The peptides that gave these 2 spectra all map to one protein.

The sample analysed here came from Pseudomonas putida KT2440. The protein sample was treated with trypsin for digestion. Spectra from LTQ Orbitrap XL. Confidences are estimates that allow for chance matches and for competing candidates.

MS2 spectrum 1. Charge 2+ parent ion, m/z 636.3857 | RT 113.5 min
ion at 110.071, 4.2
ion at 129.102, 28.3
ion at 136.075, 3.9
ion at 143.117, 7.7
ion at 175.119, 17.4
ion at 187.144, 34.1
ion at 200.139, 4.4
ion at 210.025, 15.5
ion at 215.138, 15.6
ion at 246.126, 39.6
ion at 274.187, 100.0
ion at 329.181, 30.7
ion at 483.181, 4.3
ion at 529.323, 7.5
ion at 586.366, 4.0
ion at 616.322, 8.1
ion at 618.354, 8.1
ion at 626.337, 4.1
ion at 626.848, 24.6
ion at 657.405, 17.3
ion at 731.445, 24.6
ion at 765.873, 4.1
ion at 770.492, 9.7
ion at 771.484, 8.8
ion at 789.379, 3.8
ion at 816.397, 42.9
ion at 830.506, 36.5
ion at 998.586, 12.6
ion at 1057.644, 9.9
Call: TLNIVLKTDVR, probability 99%
Peak labels:
ion at 110.071, 4.2 (?)
ion at 129.102, 28.3 (?)
ion at 136.075, 3.9 (?)
ion at 143.117, 7.7 (?)
ion at 175.119, 17.4 (y1)
ion at 187.144, 34.1 (a2)
ion at 200.139, 4.4 (?)
ion at 210.025, 15.5 (?)
ion at 215.138, 15.6 (b2)
ion at 246.126, 39.6 (?)
ion at 274.187, 100.0 (y2)
ion at 329.181, 30.7 (b3)
ion at 483.181, 4.3 (?)
ion at 529.323, 7.5 (y9 2+)
ion at 586.366, 4.0 (?)
ion at 616.322, 8.1 (?)
ion at 618.354, 8.1 (y5)
ion at 626.337, 4.1 (?)
ion at 626.848, 24.6 (?)
ion at 657.405, 17.3 (?)
ion at 731.445, 24.6 (y6)
ion at 765.873, 4.1 (?)
ion at 770.492, 9.7 (?)
ion at 771.484, 8.8 (?)
ion at 789.379, 3.8 (?)
ion at 816.397, 42.9 (?)
ion at 830.506, 36.5 (y7)
ion at 998.586, 12.6 (b9)
ion at 1057.644, 9.9 (y9)

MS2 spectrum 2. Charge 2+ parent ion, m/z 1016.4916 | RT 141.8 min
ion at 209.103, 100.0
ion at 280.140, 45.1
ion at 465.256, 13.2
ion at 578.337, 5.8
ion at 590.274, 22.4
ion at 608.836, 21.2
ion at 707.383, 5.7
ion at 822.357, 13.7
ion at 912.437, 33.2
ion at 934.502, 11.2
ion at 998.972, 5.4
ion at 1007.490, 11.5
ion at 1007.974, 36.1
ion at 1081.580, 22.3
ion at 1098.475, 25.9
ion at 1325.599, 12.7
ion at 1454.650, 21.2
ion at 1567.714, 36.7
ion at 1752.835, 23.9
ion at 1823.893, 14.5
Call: AHAGKLENIFETMGQEEK, probability 99%
Peak labels:
ion at 209.103, 100.0 (b2)
ion at 280.140, 45.1 (b3)
ion at 465.256, 13.2 (b5)
ion at 578.337, 5.8 (b6)
ion at 590.274, 22.4 (y5)
ion at 608.836, 21.2 (?)
ion at 707.383, 5.7 (b7)
ion at 822.357, 13.7 (y7)
ion at 912.437, 33.2 (y16 2+)
ion at 934.502, 11.2 (b9)
ion at 998.972, 5.4 (?)
ion at 1007.490, 11.5 (precursor-H2O 2+)
ion at 1007.974, 36.1 (precursor-NH3 2+)
ion at 1081.580, 22.3 (b10)
ion at 1098.475, 25.9 (y9)
ion at 1325.599, 12.7 (y11)
ion at 1454.650, 21.2 (y12)
ion at 1567.714, 36.7 (y13)
ion at 1752.835, 23.9 (y15)
ion at 1823.893, 14.5 (y16)

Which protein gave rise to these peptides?
Translation initiation factor IF-2 (infB, Q88DV7).

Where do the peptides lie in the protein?
AHAGKLENIFETMGQEEK (626-643), TLNIVLKTDVR (645-655).

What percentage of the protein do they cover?
29 of 846 residues (3%).